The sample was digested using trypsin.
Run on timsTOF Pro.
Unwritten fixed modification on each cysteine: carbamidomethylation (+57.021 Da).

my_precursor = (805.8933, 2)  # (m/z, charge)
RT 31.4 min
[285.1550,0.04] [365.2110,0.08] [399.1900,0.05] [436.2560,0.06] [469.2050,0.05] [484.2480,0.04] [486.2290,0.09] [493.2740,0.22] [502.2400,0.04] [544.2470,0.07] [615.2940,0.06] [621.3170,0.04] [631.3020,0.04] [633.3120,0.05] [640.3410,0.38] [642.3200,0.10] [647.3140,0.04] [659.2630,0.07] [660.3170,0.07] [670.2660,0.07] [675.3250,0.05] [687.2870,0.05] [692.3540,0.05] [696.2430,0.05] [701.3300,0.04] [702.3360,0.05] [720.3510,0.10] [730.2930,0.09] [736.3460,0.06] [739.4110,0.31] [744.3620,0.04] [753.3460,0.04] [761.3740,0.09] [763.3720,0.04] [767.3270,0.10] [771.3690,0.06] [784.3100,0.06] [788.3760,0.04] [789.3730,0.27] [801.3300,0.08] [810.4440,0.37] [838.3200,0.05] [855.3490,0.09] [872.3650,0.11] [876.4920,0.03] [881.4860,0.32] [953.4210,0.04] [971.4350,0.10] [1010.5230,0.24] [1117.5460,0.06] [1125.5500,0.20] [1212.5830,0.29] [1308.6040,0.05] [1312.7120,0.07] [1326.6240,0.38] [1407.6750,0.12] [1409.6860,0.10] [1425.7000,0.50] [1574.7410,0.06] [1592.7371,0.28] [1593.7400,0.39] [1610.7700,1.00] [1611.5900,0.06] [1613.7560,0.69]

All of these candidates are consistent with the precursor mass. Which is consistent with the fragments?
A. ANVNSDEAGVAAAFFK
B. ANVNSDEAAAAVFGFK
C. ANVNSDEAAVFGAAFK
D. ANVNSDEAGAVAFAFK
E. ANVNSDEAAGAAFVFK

C, ANVNSDEAAVFGAAFK.

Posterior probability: 0.99
Peak annotations: y3 +AFK 365.2110; y4 +A 436.2560; y5 +G 493.2740; y6 +F 640.3410; y7 +V 739.4110; y8 +A 810.4440; y9 +A 881.4860; y10 +E 1010.5230; y11 +D 1125.5500; y12 +S 1212.5830; y13 +N 1326.6240; y14 +V 1425.7000; b3 +ANV 285.1550; b4 +N 399.1900; b5 +S 486.2290; b7 +DE 730.2930; b8 +A 801.3300; b9 +A 872.3650; b10 +V 971.4350; y13-H2O 1308.6040; y14-H2O 1407.6750; y15-H2O++ 761.3740; b5-NH3 469.2050; b8-NH3 784.3100; b9-NH3 855.3490; b10-H2O 953.4210; p 1610.7700